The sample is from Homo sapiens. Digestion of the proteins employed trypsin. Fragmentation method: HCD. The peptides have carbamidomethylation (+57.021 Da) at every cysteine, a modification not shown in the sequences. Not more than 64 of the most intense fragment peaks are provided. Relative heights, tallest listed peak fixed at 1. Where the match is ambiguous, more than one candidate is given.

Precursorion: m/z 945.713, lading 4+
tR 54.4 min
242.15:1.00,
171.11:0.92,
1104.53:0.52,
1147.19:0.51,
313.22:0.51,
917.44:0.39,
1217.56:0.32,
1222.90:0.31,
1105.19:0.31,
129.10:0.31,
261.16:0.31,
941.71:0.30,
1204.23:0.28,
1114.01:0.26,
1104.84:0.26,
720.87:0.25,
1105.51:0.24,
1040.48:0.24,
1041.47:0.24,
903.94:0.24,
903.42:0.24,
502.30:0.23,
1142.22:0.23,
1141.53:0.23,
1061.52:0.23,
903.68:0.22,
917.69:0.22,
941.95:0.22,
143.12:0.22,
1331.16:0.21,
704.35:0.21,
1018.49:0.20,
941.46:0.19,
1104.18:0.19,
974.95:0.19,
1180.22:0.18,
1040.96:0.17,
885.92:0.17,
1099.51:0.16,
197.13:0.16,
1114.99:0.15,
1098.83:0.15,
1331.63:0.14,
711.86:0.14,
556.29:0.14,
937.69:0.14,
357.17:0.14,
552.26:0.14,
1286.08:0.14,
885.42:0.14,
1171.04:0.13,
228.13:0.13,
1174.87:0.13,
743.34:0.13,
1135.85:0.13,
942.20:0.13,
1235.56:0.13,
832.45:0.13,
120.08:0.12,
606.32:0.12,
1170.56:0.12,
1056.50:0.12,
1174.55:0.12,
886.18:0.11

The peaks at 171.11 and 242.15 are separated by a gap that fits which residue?
It works out to 71.04, which fits alanine (A) (residue mass 71.04).

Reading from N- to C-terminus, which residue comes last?
K, that is, lysine.

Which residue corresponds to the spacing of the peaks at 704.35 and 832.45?
The residue mass of lysine (K) is 128.09, which matches the gap of 128.10.

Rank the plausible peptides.
IGAVEEELNRVTELFMDNKNELDQCKSDLQNK
Assignment confidence: 99%

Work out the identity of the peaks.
[(120.08, "immonium F"), (129.10, "y1-H2O"), (143.12, "a2"), (171.11, "b2"), (228.13, "int LN"), (242.15, "b3"), (261.16, "y2"), (357.17, "int ELN"), (502.30, "y4"), (552.26, "y9-NH3²⁺"), (556.29, "b10²⁺"), (704.35, "y6"), (711.86, "b13-H2O²⁺"), (720.87, "b13²⁺"), (832.45, "y7"), (917.44, "y15²⁺"), (941.46, "parent-NH3⁴⁺"), (941.71, "parent-NH3⁴⁺ M+1"), (941.95, "parent-NH3⁴⁺ M+2"), (942.20, "parent-NH3⁴⁺ M+3"), (974.95, "y16²⁺"), (1040.48, "y17²⁺"), (1104.18, "y27³⁺"), (1105.51, "y18-NH3²⁺"), (1114.01, "y18²⁺"), (1147.19, "y28³⁺"), (1170.56, "y19²⁺"), (1180.22, "y29³⁺"), (1217.56, "y10-H2O"), (1222.90, "y31³⁺"), (1235.56, "y10"), (1331.63, "y11-NH3")]

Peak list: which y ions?
y2, y4, y6, y7, y10, y15, y16, y17, y18, y19, y27, y28, y29 and y31.

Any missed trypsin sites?
3, on the C-terminal side of R10, K19 and K26.

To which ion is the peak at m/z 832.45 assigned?
The ion at m/z 832.45 is y7, corresponding to the last 7 residues (KSDLQNK), charge 1+.